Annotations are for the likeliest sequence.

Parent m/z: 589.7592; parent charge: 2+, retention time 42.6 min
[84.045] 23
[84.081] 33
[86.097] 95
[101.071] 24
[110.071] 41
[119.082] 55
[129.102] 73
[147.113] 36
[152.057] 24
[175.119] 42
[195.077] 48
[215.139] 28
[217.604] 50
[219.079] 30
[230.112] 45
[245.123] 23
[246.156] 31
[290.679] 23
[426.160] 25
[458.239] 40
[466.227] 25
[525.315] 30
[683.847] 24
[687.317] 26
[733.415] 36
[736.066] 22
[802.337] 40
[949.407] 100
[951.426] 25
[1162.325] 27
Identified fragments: [(175.119, "y1 +R"), (246.156, "y2 +A"), (458.239, "y4 +PD"), (687.317, "y6 +DN"), (802.337, "y7 +D"), (949.407, "y8 +F"), (230.112, "b2 +TQ"), (84.045, "imm(Q-NH3)"), (101.071, "imm(Q)")]
Peptide call: TQFDDNPDAR (confidence 99%)
Error: +3.3 ppm; Matched intensity: 32%; Bond coverage: 6 of 9; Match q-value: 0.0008; Protein: Dynein, axonemal, heavy chain 6 (Dnah6, E9Q0B6); Protein positions: 2014-2023; Residues the ladder does not order: T1-Q2, D5-N6, P7-D8

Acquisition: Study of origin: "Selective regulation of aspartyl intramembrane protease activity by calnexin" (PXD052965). Taxonomy: Mus musculus. Conditions of this sample: material: testis; treatment: immunoprecipitation with anti-SPPL2c beads; extract: 0.5% DDM lysate, on-bead tryptic digest. The peptides result from digestion with trypsin. MS/MS acquired on Q Exactive HF.